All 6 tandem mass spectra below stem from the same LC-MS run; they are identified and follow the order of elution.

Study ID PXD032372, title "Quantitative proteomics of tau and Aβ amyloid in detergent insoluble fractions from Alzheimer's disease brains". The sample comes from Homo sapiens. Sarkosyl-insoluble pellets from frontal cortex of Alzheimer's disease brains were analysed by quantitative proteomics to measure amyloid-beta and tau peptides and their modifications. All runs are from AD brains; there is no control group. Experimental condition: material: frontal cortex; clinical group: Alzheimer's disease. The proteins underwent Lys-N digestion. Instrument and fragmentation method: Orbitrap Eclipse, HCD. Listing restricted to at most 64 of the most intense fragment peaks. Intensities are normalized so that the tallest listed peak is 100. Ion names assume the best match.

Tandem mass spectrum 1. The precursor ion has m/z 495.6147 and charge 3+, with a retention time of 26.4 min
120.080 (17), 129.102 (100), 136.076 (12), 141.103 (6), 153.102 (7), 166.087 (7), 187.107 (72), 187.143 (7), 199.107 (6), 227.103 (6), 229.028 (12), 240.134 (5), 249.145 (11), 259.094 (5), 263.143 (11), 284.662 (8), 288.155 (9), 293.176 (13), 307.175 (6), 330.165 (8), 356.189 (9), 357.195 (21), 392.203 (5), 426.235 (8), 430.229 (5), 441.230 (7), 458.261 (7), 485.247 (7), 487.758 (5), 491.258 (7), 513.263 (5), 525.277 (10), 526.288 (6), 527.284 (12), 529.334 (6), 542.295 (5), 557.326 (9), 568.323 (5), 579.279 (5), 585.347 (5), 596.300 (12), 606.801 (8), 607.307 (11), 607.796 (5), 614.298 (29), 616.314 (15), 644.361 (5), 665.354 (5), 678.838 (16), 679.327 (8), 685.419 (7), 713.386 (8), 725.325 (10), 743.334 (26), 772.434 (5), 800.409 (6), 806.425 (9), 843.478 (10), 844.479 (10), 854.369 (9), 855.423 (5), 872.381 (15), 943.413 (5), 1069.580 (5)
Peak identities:
y2: 187.107
y3: 288.155
y7: 713.386
y7(2+): 357.195
y8: 800.409
b4: 458.261
b5: 557.326
b6: 685.419
b10: 1069.580
y8-17(2+): 392.203
b4-17: 441.230
b9-17(2+): 491.258
b10-18(2+): 526.288
a5: 529.334
internal TLD: 330.165
internal PEAK: 426.235
internal DVKS: 430.229
internal PEAKT: 527.284
Call: KTLDVKSPEAKTPA
Certainty: very high
Elemental formula: C65H113N17O22
Matched intensity: 29%
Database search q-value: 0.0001
Protein match: Neurofilament heavy polypeptide (NEFH, P12036)
Protein's organism: Homo sapiens

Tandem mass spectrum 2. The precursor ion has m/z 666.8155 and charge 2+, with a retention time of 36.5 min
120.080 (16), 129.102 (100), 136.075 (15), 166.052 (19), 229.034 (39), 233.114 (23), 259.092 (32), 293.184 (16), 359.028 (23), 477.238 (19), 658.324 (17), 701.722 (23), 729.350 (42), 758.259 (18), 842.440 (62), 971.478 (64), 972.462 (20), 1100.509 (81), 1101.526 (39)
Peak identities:
y2: 233.114
b9: 729.350
b10: 842.440
b11: 971.478
b12: 1100.509
b11-18(2+): 477.238
internal EE: 259.092
Call: KGGSGSGPTIEEVD
Certainty: high
Elemental formula: C54H89N15O24
Matched intensity: 48%
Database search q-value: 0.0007
Protein match: Heat shock 70 kDa protein 1A (HSPA1A, P0DMV8)
Protein's organism: Homo sapiens

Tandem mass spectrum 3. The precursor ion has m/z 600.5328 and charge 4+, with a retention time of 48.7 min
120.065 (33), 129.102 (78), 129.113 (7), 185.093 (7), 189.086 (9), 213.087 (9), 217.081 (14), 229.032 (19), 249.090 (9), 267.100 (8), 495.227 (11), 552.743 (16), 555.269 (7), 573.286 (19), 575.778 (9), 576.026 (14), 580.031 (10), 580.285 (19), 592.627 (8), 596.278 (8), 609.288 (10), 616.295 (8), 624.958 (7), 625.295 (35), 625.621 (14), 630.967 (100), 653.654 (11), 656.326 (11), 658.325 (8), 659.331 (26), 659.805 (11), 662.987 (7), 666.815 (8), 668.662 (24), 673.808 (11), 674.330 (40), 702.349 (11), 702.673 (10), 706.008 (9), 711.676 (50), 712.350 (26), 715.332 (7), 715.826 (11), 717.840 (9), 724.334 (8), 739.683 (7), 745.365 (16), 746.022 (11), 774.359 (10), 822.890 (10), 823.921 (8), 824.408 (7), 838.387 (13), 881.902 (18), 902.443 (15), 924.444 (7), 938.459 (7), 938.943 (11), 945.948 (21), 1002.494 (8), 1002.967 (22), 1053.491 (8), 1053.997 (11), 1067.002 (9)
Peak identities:
y1: 120.065
y2: 267.100
b5: 573.286
b6: 674.330
b8: 902.443
b14(2+): 823.921
b15(3+): 592.627
b16(2+): 945.948
b16(3+): 630.967
b17(2+): 1002.494
b17(3+): 668.662
b18(2+): 1067.002
b18(3+): 711.676
y2-18: 249.090
b6-18: 656.326
precursor-17(4+): 596.278
immonium R: 129.113
Call: KSELDTIDSQHRVHEDIEM(ox)T
Certainty: high
Elemental formula: C98H159N29O39S
Matched intensity: 38%
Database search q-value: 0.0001
Protein match: Excitatory amino acid transporter 2 (SLC1A2, P43004)
Protein's organism: Homo sapiens

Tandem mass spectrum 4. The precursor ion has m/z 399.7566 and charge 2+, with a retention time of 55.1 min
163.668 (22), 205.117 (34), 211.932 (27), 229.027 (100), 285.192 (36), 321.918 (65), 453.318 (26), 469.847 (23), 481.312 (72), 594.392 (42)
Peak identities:
y2: 205.117
b3: 285.192
b5: 481.312
b6: 594.392
a5: 453.318
Call: KGVPVISV
Certainty: high
Elemental formula: C37H67N9O10
Matched intensity: 47%
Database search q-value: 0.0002
Protein match: Scaffold attachment factor B1 (SAFB, Q15424)
Protein's organism: Homo sapiens

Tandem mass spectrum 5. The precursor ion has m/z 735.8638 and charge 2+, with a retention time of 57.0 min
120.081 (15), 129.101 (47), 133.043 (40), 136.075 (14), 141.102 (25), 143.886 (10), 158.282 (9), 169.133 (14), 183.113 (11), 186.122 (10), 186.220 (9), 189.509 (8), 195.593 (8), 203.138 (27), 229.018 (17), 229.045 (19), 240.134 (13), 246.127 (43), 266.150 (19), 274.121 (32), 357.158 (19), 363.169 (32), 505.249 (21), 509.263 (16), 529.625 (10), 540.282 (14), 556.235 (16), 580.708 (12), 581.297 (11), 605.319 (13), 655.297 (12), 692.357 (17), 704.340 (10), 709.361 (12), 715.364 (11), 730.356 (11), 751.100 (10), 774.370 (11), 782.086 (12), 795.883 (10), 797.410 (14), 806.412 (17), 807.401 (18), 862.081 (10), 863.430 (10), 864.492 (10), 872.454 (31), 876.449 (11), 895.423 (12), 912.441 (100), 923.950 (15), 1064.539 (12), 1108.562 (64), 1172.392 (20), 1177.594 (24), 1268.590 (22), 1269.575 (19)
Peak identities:
y2: 203.138
y3: 363.169
b8: 797.410
b9: 912.441
b10(2+): 505.249
b11: 1108.562
b12: 1268.590
b2-18: 240.134
b9-17: 895.423
internal PVC(cam): 357.158
immonium C(cam): 133.043
Call: KEVGPTNADPVC(cam)LA
Certainty: high
Elemental formula: C62H103N17O22S
Matched intensity: 34%
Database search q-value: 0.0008
Protein match: Ceruloplasmin (CP, P00450)
Protein's organism: Homo sapiens

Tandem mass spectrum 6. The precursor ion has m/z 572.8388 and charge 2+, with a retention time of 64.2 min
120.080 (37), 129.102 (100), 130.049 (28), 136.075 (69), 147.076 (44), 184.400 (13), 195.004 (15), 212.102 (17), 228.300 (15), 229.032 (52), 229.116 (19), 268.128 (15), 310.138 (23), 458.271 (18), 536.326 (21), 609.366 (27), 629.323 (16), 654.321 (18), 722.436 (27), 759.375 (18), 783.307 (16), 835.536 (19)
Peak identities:
y1: 147.076
y2: 310.138
b6: 609.366
b8: 835.536
y1-17: 130.049
immonium Y: 136.075
Call: KQLPAAILYQ
Certainty: high
Elemental formula: C54H89N13O14
Matched intensity: 33%
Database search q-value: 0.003
Protein match: Protein piccolo (PCLO, Q9Y6V0)
Protein's organism: Homo sapiens